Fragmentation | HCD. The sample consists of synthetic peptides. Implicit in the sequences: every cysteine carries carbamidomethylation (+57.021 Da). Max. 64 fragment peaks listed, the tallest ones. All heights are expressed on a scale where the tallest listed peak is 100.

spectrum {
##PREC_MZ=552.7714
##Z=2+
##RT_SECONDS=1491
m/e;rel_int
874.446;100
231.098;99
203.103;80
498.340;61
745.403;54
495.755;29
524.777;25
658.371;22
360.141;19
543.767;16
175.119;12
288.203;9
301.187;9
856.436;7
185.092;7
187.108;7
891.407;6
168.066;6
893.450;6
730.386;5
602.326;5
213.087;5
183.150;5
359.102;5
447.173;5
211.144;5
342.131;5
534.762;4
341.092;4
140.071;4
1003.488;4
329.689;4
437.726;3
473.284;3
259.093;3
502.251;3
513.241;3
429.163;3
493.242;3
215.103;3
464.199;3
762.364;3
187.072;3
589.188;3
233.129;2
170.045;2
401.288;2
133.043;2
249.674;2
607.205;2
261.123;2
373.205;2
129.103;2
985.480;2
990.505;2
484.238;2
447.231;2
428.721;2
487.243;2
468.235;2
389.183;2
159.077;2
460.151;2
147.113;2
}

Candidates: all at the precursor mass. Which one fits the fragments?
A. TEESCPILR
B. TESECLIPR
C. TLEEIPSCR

A, namely TEESCPILR.

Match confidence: firm, 99%
Explained peaks: 133.043 immonium C(cam), 175.119 y1, 203.103 a2, 213.087 b2-H2O, 231.098 b2, 249.674 y4++, 259.093 int(EE), 288.203 y2, 329.689 y5++, 342.131 b3-H2O, 360.141 b3, 373.205 y6++, 401.288 y3, 428.721 y7-H2O++, 429.163 b4-H2O, 437.726 y7++, 447.173 b4, 493.242 y8-H2O++, 498.340 y4, 502.251 y8++, 543.767 precursor-H2O++, 589.188 b5-H2O, 607.205 b5, 658.371 y5, 745.403 y6, 856.436 y7-H2O, 874.446 y7, 985.480 y8-H2O, 1003.488 y8
Likely interfering peptide: LPYQEAVQR (2+), giving 211.144 b2, 473.284 y4, 602.326 y5, 730.386 y6, 893.450 y7, 990.505 y8